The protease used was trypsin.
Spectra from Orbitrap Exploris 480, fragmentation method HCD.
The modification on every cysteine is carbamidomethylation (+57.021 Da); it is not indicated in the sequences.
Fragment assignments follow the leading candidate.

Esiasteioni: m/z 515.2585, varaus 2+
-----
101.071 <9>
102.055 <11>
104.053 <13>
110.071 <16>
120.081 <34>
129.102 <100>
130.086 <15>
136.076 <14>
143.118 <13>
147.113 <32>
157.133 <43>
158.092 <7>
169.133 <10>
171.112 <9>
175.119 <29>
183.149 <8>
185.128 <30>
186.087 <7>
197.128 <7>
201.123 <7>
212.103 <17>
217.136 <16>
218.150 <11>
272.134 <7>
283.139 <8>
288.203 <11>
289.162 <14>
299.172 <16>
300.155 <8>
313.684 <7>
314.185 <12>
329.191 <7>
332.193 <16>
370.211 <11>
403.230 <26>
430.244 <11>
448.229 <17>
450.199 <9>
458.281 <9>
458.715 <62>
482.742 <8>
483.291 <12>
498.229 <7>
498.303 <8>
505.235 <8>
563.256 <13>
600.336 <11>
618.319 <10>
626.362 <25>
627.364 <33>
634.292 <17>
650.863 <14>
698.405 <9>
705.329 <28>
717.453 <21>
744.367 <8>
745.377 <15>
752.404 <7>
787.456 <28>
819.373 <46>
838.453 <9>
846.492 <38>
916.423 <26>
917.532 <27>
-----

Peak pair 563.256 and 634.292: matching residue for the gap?
Taking the difference yields 71.036, in agreement with alanine (A), residue mass 71.037.

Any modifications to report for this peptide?
None.

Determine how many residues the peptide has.
Its length is 9 residues.

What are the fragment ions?
m/z 158.09: y1-NH3
m/z 175.12: y1
m/z 183.15: a2
m/z 283.14: internal-PNA
m/z 448.23: y3
m/z 450.20: y8-NH3^2+
m/z 458.72: y8^2+
m/z 563.26: y4
m/z 634.29: y5
m/z 705.33: y6
m/z 819.37: y7
m/z 916.42: y8

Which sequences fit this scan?
IPNAADWSR
Estimated confidence: 99%